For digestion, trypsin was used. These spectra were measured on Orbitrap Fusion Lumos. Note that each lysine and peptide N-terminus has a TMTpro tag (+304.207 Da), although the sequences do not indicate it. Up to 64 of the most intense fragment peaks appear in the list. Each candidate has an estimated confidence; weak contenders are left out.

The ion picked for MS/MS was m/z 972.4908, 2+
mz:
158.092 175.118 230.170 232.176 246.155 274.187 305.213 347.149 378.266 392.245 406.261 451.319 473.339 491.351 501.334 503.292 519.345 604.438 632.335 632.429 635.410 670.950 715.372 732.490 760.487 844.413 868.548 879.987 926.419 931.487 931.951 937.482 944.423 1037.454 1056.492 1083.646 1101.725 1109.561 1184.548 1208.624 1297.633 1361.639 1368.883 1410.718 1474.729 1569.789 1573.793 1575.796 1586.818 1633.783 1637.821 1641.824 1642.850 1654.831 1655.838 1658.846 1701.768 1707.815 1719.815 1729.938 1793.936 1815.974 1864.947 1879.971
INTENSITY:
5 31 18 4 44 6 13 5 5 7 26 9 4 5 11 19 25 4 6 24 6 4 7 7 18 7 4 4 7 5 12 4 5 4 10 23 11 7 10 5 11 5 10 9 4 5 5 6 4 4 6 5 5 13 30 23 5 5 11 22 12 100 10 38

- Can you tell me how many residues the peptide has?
  Residues: 13.

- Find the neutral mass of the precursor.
  Mass (neutral) 1942.967 Da, computed as (m/z − 1.00728) × 2.

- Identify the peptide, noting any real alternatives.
  TLLQM(ox)EEM(ox)ESQIR
Match probability: 99%
Close rivals: none close

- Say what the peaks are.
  [(175.118, "y1"), (503.292, "y4"), (632.335, "y5"), (1037.454, "y8"), (406.261, "b1"), (519.345, "b2"), (632.429, "b3"), (760.487, "b4"), (158.092, "y1-NH3"), (715.372, "y6-CH4SO"), (844.413, "y7-CH4SO"), (1361.639, "y11-CH4SO"), (501.334, "b2-H2O"), (378.266, "a1"), (491.351, "a2"), (604.438, "a3"), (732.490, "a4"), (305.213, "tag ion")]

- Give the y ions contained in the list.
  y1, y4, y5 and y8.

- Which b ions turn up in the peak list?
  b1, b2, b3 and b4.

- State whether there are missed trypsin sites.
  None present.